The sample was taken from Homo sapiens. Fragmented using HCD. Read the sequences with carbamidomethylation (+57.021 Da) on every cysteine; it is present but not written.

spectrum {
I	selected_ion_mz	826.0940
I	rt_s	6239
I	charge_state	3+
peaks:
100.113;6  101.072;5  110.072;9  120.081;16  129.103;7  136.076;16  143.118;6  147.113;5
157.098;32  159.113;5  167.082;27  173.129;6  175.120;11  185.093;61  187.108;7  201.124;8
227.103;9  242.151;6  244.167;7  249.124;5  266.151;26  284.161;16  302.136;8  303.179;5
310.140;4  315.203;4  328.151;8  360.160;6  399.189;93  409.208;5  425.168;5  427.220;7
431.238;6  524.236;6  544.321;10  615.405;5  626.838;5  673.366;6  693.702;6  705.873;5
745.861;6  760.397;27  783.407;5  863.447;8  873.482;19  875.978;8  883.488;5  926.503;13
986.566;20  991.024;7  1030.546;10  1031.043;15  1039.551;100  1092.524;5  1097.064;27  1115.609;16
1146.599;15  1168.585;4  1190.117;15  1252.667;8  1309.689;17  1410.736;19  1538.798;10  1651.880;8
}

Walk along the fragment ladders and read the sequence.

The precursor ion (m/z 826.0940, charge 3+) has a neutral mass of 2475.260 Da.

y fragments, read from the C-terminus, starting with one water and one proton (19.018):
y1 175.120: +156.102 = R
y2 303.179: +128.059 = Q
y3 431.238: +128.059 = Q
y4 544.321: +113.083 = L/I
y5 673.366: +129.045 = E
y6 760.397: +87.031 = S
y7 873.482: +113.085 = L/I
y8 986.566: +113.084 = L/I
y9 1115.609: +129.043 = E
y10 1252.667: +137.058 = H
y11 1309.689: +57.022 = G
y12 1410.736: +101.047 = T
y13 1538.798: +128.062 = Q
y14 1651.880: +113.082 = L/I
Last y ion to MH+: 824.39 = an unassigned stretch

b ions in order from the N-terminus, measured from a proton (1.007):
b2 185.093: +184.086 = a gap that could be P + S
b3 284.161: +99.068 = V
b4 399.189: +115.028 = D

b 399.189 plus y 1651.880 differs from the neutral mass plus two protons by 426.21 = an unassigned stretch

From these steps alone: <gap 184.086>VD<gap 426.21>LQTGHELLSELQQR. L = Leu or Ile.

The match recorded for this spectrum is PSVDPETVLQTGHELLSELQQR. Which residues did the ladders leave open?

184.086: PS, 184.085 by calculation
426.21: PETV, 426.211 by calculation
The peptide's calculated mass is 2475.261 Da.

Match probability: 0.99
Annotated peaks: 1039.551 (y18 2+) | 399.189 (b4) | 185.093 (b2) | 157.098 (a2) | 1097.064 (y19 2+) | 167.082 (b2-H2O) | 760.397 (y6) | 266.151 (b3-H2O) | 986.566 (y8) | 1410.736 (y12) | 873.482 (y7) | 1309.689 (y11) | 284.161 (b3) | 1115.609 (y9) | 1031.043 (y18-NH3 2+) | 1146.599 (y20 2+) | 1190.117 (y21 2+) | 926.503 (y16 2+) | 175.120 (y1) | 544.321 (y4) | 1538.798 (y13) | 1030.546 (y18-H2O 2+) | 227.103 (int. PE) | 110.072 (immonium H) | 875.978 (y15 2+) | 1651.880 (y14) | 1252.667 (y10) | 328.151 (int. PET) | 201.124 (int. TV) | 302.136 (int. SVD) | 991.024 (y17 2+) | 427.220 (int. PETV) | 187.108 (int. SV) | 431.238 (y3) | 745.861 (b14 2+) | 673.366 (y5) | 242.151 (int. LQ) | 173.129 (int. TV-CO) | 626.838 (y10 2+) | 159.113 (int. SV-CO) | 303.179 (y2) | 705.873 (y12 2+) | 101.072 (immonium Q) | 310.140 (int. PET-H2O)